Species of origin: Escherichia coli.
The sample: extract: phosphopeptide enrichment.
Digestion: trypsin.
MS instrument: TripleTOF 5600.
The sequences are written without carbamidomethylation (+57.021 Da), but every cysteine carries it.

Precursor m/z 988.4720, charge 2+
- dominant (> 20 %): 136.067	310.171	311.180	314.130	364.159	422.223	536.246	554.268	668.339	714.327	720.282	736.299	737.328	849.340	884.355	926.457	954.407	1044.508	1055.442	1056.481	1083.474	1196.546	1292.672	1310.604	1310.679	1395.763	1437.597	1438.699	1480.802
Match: RGFEMDFAELLLEDYK (prob. 90%)
Mods: none | Molecular formula: C90H134N20O28S | Monoisotopic mass: 1974.9397 Da | Bond coverage: 5 of 15 | Observed mass: 1974.929 Da | Residues whose order the peaks leave open: R1-D6, F7-A8, L11-D14, Y15-K16
Fragment assignments: {"310.171": "y2", "736.299": "b6", "954.407": "b8", "1083.474": "b9", "1196.546": "b10"}